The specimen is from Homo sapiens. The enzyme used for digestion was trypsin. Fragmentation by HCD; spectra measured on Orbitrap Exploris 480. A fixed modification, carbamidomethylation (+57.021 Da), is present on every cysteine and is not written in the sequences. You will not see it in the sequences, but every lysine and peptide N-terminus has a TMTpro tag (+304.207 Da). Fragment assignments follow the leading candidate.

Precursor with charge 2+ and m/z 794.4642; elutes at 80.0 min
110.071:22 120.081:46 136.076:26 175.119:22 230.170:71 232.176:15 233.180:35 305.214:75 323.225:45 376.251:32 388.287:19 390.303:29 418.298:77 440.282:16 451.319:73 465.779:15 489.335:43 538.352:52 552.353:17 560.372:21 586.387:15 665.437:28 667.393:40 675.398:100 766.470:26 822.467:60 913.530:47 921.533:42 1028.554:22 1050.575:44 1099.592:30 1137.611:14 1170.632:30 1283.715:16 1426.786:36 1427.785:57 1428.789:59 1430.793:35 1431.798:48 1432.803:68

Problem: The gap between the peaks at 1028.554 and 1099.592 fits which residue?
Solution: Subtraction gives 71.038, which matches the residue mass of alanine (A) (71.037).

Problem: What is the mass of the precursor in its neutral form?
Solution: First m/z − 1.00728, then × 2: 1586.914 Da.

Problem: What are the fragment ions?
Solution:
y(1)	451.319
y(2)	538.352
y(3)	667.393
y(5)	913.530
y(6)	1028.554
y(7)	1099.592
y(8)	1170.632
b(1)	418.298
b(2)	489.335
b(3)	560.372
b(4)	675.398
b(5)	822.467
b(6)	921.533
b(7)	1050.575
b(8)	1137.611
a(1)	390.303
immonium F	120.081
cleaved tag	305.214

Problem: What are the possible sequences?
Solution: LAADFVESK
Conf.: 0.99

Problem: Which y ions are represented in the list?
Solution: y1, y2, y3, y5, y6, y7 and y8.

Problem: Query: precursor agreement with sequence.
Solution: By calculation the m/z is 794.4655, which means an error of -1.7 ppm.

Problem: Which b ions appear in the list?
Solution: b1, b2, b3, b4, b5, b6, b7 and b8.